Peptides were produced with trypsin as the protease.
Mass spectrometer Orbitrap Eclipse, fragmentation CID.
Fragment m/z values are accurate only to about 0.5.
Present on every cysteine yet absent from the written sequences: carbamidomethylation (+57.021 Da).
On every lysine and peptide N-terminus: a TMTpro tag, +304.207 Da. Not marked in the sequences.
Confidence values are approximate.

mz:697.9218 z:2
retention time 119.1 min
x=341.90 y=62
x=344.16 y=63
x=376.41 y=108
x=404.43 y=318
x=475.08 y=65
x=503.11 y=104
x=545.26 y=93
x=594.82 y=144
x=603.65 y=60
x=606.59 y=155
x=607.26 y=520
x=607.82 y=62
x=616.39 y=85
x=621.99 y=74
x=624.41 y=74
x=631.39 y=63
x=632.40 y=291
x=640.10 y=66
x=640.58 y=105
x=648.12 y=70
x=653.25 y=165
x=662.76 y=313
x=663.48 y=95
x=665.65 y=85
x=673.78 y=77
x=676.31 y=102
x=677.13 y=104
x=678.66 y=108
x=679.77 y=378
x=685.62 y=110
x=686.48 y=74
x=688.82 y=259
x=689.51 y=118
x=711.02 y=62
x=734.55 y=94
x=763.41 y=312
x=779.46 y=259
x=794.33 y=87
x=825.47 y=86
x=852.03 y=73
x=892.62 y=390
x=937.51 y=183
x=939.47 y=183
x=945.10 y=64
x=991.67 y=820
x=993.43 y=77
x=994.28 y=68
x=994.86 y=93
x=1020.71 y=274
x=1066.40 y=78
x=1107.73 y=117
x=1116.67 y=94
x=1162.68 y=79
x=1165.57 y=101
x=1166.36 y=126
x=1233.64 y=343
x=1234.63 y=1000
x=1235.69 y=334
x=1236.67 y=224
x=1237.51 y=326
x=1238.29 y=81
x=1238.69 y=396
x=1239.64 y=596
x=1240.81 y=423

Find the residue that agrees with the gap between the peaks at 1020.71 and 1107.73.
Gap of 87.02 observed, consistent with residue mass 87.03 for serine (S).

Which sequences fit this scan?
VVEFLQSLR [99%]

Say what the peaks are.
376.41 = a1, 404.43 = b1, 616.39 = y5, 632.40 = b3, 688.82 = p-H2O 2+, 763.41 = y6, 779.46 = b4, 892.62 = y7 or b5, 991.67 = y8, 1020.71 = b6, 1107.73 = b7

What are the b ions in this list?
b1, b3, b4, b6 and b7.

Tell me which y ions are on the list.
y5, y6 and y8.